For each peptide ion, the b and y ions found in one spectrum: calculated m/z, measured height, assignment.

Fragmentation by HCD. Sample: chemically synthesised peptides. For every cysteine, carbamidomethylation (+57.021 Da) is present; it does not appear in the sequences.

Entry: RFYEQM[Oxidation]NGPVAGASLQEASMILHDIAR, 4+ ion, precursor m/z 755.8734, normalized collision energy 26
175.119   90 "y1"
246.156   35 "y2"
304.177   32 "b2"
359.240   57 "y3"
436.192   93 "b6²⁺"
467.240   97 "b3"
474.267   64 "y4"
493.213   29 "b7²⁺"
521.724   571 "b8²⁺"
528.287   45 "y9²⁺"
563.805   47 "y10²⁺"
594.977   56 "y17³⁺"
596.283   198 "b4"
619.785   136 "b10²⁺"
628.327   57 "y11²⁺"
655.303   84 "b11²⁺"
660.351   408 "y19³⁺"
679.358   101 "y20³⁺"
692.356   175 "y12²⁺"
717.372   52 "y21³⁺"
724.341   173 "b5"
748.898   182 "y13²⁺"
792.414   200 "y14²⁺"
827.933   176 "y15²⁺"
856.443   999 "y16²⁺"
871.377   96 "b6"
891.962   887 "y17²⁺"
906.439   62 "y25³⁺"
941.496   202 "y18²⁺"
968.535   65 "y8"
985.420   89 "b7"
990.023   339 "y19²⁺"
1018.533   118 "y20²⁺"
1042.441   269 "b8"
1055.567   80 "y9"
1126.604   69 "y10"
1255.646   54 "y11"

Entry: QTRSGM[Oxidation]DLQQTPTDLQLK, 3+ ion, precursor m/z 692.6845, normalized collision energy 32
147.113   34 "y1"
230.114   37 "b2"
260.197   32 "y2"
386.215   25 "b3"
388.255   88 "y3"
396.669   231 "b7²⁺"
407.737   354 "y7²⁺"
453.211   94 "b8²⁺"
501.340   153 "y4"
517.240   96 "b9²⁺"
581.269   92 "b10²⁺"
616.366   83 "y5"
631.793   42 "b11²⁺"
677.304   48 "b6"
717.414   99 "y6"
792.331   433 "b7"
814.467   999 "y7"
905.415   367 "b8"
915.515   347 "y8"
1033.473   252 "b9"
1043.573   149 "y9"

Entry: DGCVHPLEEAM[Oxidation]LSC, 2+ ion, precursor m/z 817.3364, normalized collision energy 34
173.056   11 "b2"
179.048   999 "y1"
266.081   781 "y2"
333.086   126 "b3"
379.165   80 "y3"
432.155   31 "b4"
454.700   19 "b8²⁺"
519.221   107 "b9²⁺"
526.200   13 "y4"
554.740   110 "b10²⁺"
569.214   440 "b5"
628.258   25 "b11²⁺"
666.266   34 "b6"
779.350   89 "b7"
908.393   132 "b8"
1037.436   196 "b9"
1065.459   5 "y9"
1108.473   302 "b10"
1255.508   199 "b11"
1368.592   26 "b12"
1455.624   10 "b13"

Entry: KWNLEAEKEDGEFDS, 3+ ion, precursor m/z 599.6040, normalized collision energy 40
106.050   999 "y1"
221.077   540 "y2"
315.182   137 "b2"
368.145   36 "y3"
429.224   208 "b3"
500.267   28 "b8²⁺"
542.309   169 "b4"
564.788   64 "b9²⁺"
622.301   40 "b10²⁺"
650.812   31 "b11²⁺"
671.351   132 "b5"
742.388   142 "b6"
871.431   211 "b7"

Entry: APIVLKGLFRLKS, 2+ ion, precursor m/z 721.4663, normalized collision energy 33
169.097   413 "b2"
234.145   34 "y2"
282.181   650 "b3"
381.250   599 "b4"
382.245   49 "y6²⁺"
474.803   87 "y8²⁺"
494.334   187 "b5"
503.330   52 "y4"
531.345   68 "y9²⁺"
548.355   31 "b10²⁺"
580.879   168 "y10²⁺"
604.898   33 "b11²⁺"
622.429   51 "b6"
637.421   54 "y11²⁺"
650.398   109 "y5"
668.945   302 "b12²⁺"
679.450   49 "b7"
685.948   281 "y12²⁺"
763.482   99 "y6"
820.504   999 "y7"
948.599   794 "y8"
1061.683   703 "y9"
1160.751   330 "y10"
1273.835   157 "y11"

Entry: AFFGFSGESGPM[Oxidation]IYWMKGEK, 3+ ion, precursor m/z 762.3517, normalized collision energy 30
147.113   324 "y1"
219.113   999 "b2"
333.177   495 "y3"
366.181   120 "b3"
423.203   213 "b4"
461.272   339 "y4"
570.271   78 "b5"
592.312   320 "y5"
649.817   210 "y10²⁺"
678.328   454 "y11²⁺"
721.844   603 "y12²⁺"
778.392   505 "y6"
814.876   441 "y14²⁺"
858.392   782 "y15²⁺"
931.926   225 "y16²⁺"
941.455   668 "y7"
960.437   375 "y17²⁺"
1033.971   500 "y18²⁺"
1054.539   156 "y8"
1298.627   205 "y10"
1355.649   141 "y11"
1442.681   183 "y12"